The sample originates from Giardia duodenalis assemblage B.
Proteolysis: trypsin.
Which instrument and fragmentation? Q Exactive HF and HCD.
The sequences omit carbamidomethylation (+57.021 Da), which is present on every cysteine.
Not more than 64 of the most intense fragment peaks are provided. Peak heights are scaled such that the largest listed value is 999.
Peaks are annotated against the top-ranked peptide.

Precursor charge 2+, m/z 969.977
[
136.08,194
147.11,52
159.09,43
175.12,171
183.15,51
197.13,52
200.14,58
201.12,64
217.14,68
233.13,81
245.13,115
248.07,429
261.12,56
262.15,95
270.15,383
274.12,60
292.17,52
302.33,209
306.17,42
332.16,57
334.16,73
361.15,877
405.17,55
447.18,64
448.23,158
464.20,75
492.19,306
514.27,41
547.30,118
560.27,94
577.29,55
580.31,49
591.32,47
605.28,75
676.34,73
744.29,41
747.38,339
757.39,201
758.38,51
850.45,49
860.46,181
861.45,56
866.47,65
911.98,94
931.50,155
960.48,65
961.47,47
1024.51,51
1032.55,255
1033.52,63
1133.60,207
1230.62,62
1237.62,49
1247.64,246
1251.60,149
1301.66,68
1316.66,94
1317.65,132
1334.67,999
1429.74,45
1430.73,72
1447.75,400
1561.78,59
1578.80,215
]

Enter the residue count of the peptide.
It contains 17 residues.

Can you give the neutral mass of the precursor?
Evaluating 2 × (m/z − 1.00728) gives 1937.939 Da.

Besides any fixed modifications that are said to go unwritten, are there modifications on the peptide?
None.

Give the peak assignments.
159.09: imm. W, 175.12: y1, 201.12: int(IS), 217.14: int(LM-CO), 245.13: int(LM), 248.07: b2, 262.15: y2, 274.12: int(CL), 332.16: int(MIS), 361.15: b3, 405.17: int(CLM), 448.23: y3, 464.20: a4, 492.19: b4, 547.30: y4, 577.29: a5, 605.28: b5, 676.34: y5, 747.38: y6, 860.46: y7, 931.50: y8, 961.47: p-NH3²⁺, 1032.55: y9, 1133.60: y10, 1230.62: y11-NH3, 1247.64: y11, 1316.66: y12-H2O, 1317.65: y12-NH3, 1334.67: y12, 1429.74: y13-H2O, 1430.73: y13-NH3, 1447.75: y13, 1578.80: y14

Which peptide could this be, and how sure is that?
SCLMISNTTAIAEVWSR, probability 99%